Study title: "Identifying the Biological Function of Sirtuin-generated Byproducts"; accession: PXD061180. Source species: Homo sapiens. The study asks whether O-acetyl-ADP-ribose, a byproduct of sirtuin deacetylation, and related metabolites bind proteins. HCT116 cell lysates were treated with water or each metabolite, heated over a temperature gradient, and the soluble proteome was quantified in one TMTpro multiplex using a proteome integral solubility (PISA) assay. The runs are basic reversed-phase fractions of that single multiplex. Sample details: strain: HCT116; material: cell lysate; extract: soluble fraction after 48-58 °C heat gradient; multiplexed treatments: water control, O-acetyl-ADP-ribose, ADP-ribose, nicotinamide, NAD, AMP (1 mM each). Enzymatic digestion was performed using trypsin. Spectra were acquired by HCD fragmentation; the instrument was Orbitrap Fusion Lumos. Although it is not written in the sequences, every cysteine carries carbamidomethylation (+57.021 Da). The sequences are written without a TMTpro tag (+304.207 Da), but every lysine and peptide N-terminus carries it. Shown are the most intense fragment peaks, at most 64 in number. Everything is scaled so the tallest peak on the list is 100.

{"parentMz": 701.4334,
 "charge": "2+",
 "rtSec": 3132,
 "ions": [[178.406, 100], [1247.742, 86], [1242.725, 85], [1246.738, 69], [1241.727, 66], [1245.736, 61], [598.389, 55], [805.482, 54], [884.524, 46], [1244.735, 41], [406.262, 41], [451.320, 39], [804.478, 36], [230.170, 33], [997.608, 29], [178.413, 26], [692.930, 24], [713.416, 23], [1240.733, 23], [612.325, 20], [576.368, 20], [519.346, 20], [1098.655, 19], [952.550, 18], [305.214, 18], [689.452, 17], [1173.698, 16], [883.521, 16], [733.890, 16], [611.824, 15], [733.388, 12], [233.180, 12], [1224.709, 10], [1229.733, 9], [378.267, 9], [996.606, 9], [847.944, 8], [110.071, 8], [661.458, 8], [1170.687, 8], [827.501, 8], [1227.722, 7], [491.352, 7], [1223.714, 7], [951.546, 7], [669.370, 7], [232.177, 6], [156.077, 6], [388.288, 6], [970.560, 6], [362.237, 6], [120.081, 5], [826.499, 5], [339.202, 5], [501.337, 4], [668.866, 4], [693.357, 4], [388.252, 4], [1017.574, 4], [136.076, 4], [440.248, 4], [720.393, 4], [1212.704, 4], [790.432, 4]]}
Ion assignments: 451.320 is y1 +K, 598.389 is y2 +F, 713.416 is y3 +D, 826.499 is y4 +I, 883.521 is y5 +G, 996.606 is y6 +I, 406.262 is b1 +T, 519.346 is b2 +I, 576.368 is b3 +G, 689.452 is b4 +I, 804.478 is b5 +D, 951.546 is b6 +F, 501.337 is b2-H2O, 378.267 is a1, 491.352 is a2, 661.458 is a4, 120.081 is imm(F), 305.214 is intact tag
First choice: TIGIDFK - firm
Mods: only the fixed ones; Calculated mass: 1400.8524 Da; Error: -0.1 ppm; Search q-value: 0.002; Observed mass: 1400.852 Da